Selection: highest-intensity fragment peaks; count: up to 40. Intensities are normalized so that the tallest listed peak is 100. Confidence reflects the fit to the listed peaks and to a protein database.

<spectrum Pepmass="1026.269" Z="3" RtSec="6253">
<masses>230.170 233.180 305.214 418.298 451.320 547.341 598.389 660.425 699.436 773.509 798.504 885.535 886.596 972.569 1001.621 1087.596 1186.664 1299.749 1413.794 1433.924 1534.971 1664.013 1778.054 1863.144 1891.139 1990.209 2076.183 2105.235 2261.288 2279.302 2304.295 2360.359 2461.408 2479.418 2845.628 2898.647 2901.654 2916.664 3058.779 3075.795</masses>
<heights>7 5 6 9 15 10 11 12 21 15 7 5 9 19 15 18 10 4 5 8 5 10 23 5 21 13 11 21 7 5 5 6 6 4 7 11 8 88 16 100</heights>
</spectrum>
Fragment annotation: 451.320: y1 +K(tmtpro), 598.389: y2 +F, 699.436: y3 +T, 798.504: y4 +V, 885.535: y5 +S, 972.569: y6 +S, 1087.596: y7 +D, 1186.664: y8 +V, 1299.749: y9 +L, 1413.794: y10 +N, 2076.183: y13 +K(tmtpro)TE, 2304.295: y15 +ID, 418.298: b1 +(tmtpro)-L, 547.341: b2 +E, 660.425: b3 +L, 773.509: b4 +L, 886.596: b5 +I, 1001.621: b6 +D, 1433.924: b7 +K(tmtpro), 1534.971: b8 +T, 1664.013: b9 +E, 1778.054: b10 +N, 1891.139: b11 +L, 1990.209: b12 +V, 2105.235: b13 +D, 2279.302: b15 +SS, 2479.418: b17 +VT, 2261.288: b15-H2O, 2360.359: b16-H2O, 2461.408: b17-H2O, 1863.144: a11, 305.214: cleaved tag
ID: (tmtpro)-LELLIDK(tmtpro)TENLVDSSVTFK(tmtpro) [0.99]
Modified residues: a TMTpro tag on the N-terminus, a TMTpro tag on K7 and a TMTpro tag on K19; Explained intensity: 58%; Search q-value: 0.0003

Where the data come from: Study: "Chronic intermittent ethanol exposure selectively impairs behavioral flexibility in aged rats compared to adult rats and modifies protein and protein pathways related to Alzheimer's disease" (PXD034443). The sample derives from Rattus norvegicus. Conditions of this sample: material: hippocampus; time: aged (70 weeks old at start); tmt mix: ethanol gavage and water gavage rats; fraction: 13. Digestion of the proteins employed trypsin. Note that the instrument was Q Exactive HF.